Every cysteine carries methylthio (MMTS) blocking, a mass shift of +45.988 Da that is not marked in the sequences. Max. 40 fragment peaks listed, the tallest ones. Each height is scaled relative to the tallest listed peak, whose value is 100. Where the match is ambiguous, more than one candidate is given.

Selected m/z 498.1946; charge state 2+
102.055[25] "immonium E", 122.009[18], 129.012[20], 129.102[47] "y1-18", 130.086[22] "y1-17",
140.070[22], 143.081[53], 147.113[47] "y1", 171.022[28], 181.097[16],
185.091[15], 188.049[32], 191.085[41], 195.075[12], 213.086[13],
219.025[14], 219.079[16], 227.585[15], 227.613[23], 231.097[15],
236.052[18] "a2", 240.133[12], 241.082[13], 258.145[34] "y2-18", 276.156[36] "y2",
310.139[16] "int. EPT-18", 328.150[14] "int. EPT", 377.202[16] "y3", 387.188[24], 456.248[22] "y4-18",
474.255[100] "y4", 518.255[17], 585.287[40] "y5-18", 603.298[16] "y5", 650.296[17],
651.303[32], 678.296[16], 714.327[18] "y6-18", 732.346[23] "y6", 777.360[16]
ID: NCEEPTEK
P(correct): 99%
Modified residues: only the fixed ones | Molecular formula: C38H62N10O17S2 | Calculated mass: 994.3736 Da | Cleavages seen: 6 of 7 | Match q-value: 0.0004 | Specificity: one end was not made by the enzyme

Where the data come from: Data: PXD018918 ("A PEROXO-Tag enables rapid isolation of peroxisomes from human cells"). The sample was obtained from Homo sapiens. Sample conditions: strain: HEK293T; material: whole-cell lysate; extract: none (whole-cell digest); pool: Control-PEROXO and HA-PEROXO cells combined, high pH fractionated. Protease used: trypsin. The spectra were recorded on Q Exactive HF-X.